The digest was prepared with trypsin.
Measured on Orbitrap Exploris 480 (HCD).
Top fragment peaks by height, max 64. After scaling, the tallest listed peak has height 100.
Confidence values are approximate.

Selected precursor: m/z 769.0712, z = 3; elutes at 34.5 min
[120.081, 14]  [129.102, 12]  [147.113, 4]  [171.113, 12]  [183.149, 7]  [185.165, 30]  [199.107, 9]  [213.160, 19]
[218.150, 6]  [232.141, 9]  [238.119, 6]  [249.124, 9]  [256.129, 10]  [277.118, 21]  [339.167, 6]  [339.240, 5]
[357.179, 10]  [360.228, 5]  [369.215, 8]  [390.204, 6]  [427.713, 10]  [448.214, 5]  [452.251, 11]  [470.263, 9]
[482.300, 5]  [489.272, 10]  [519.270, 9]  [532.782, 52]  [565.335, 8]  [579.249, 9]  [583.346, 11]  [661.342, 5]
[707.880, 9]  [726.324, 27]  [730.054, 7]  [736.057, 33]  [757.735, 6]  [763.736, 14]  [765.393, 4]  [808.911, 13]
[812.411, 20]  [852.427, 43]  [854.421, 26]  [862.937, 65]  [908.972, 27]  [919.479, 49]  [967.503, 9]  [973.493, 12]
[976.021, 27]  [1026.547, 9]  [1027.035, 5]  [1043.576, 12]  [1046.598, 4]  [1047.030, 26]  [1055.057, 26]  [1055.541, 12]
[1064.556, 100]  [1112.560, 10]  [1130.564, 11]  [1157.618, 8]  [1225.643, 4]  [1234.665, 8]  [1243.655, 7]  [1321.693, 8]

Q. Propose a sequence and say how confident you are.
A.
  LVFEISSDGSINPKDALTEAAK 99%

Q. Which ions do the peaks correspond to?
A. 120.081: Imm-F, 129.102: y1-H2O, 147.113: y1, 185.165: a2, 213.160: b2, 218.150: y2, 360.228: b3, 390.204: internal FEI, 489.272: b4, 707.880: y14++, 765.393: y15++, 808.911: y16++, 852.427: y17++, 908.972: y18++, 973.493: y19++, 1026.547: y10-NH3, 1043.576: y10, 1047.030: y20++, 1130.564: b11-H2O, 1157.618: y11
Apparently also in the isolation window: TPGTLITSNTSGIPIKFMSEGR (3+), giving 199.107: b2, 232.141: y2, 256.129: b3, 357.179: b4, 448.214: y4, 470.263: b5, 583.346: b6, 726.324: y6, 854.421: y7, 967.503: y8, 1064.556: y9, 1234.665: y11, 1243.655: b13, 1321.693: y12